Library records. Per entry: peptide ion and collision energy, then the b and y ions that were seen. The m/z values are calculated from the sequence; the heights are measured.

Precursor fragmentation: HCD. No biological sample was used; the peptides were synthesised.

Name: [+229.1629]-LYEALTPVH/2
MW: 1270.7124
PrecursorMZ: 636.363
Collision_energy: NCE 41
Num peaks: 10
156.077 100 y1
255.145 6 y2
343.254 17 b1
352.198 8 y3
453.246 1 y4
506.318 11 b2
635.360 35 b3
706.397 44 b4
819.481 17 b5
920.529 7 b6

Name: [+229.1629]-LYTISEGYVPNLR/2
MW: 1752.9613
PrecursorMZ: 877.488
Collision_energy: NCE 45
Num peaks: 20
175.119 71 y1
288.203 15 y2
343.254 100 b1
402.246 3 y3
499.299 48 y4
506.318 61 b2
598.367 7 y5
607.365 64 b3
720.449 23 b4
761.430 3 y6
807.481 20 b5
818.452 25 y7
936.524 13 b6
947.495 3 y8
993.545 27 b7
1034.526 9 y9
1147.611 4 y10
1156.609 5 b8
1248.658 3 y11
1411.722 4 y12

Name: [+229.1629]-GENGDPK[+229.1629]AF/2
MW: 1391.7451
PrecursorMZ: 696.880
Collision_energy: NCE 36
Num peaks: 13
287.192 3 b1
416.234 7 b2
530.277 5 b3
578.822 9 b7(2+)
587.299 4 b4
594.381 3 y3
614.340 7 b8(2+)
691.434 88 y4
702.326 100 b5
806.461 1 y5
863.482 2 y6
977.525 2 y7
1106.568 1 y8

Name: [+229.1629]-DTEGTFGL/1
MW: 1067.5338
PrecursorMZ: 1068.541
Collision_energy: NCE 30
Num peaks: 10
336.192 4 y3
345.197 74 b1
446.245 42 b2
494.261 1 y5
575.287 100 b3
632.309 50 b4
724.351 3 y7
733.357 97 b5
880.425 63 b6
937.446 40 b7

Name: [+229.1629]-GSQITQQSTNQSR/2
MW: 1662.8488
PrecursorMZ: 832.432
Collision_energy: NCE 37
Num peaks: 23
175.119 45 y1
262.151 16 y2
287.192 30 b1
374.224 33 b2
390.210 11 y3
502.282 100 b3
504.252 12 y4
605.300 12 y5
615.366 71 b4
692.332 27 y6
716.414 46 b5
820.391 22 y7
844.473 43 b6
948.449 25 y8
972.531 34 b7
1049.497 56 y9
1059.563 16 b8
1160.611 7 b9
1162.581 26 y10
1274.654 13 b10
1290.640 18 y11
1377.672 17 y12
1402.712 5 b11

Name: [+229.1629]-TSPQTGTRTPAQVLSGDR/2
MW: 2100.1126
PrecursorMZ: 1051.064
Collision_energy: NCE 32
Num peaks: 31
175.119 85 y1
290.146 2 y2
331.218 10 b1
347.167 3 y3
418.250 12 b2
434.199 5 y4
547.283 4 y5
643.361 5 b4
646.352 3 y6
650.852 1 y12(2+)
728.391 4 b12(2+)
729.887 1 y14(2+)
744.409 5 b5
774.410 1 y7
777.925 5 b13(2+)
801.430 2 b6
834.468 7 b14(2+)
842.442 15 y16(2+)
877.984 5 b15(2+)
885.958 11 y17(2+)
902.478 2 b7
906.494 3 b16(2+)
942.500 18 y9
964.008 100 b17(2+)
1043.548 13 y10
1058.579 8 b8
1159.627 6 b9
1327.717 2 b11
1554.844 2 b13
1770.909 1 y17
1927.008 22 b17

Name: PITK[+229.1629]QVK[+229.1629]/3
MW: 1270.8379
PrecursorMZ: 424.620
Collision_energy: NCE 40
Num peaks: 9
211.144 31 b2
312.192 4 b3
335.228 5 b4(2+)
376.276 100 y1
475.344 38 y2
480.834 22 y4(2+)
531.358 46 y5(2+)
587.900 17 y6(2+)
603.403 28 y3

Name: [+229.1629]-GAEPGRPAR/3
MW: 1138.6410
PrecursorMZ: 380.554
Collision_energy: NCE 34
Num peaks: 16
172.108 5 y3(2+)
175.119 19 y1
246.156 3 y2
250.159 1 y4(2+)
278.669 2 y5(2+)
287.192 5 b1
327.196 100 y6(2+)
343.209 35 y3
358.229 32 b2
391.717 1 y7(2+)
399.227 7 b6(2+)
427.236 3 y8(2+)
483.272 6 b8(2+)
487.271 60 b3
641.346 3 b5
653.384 3 y6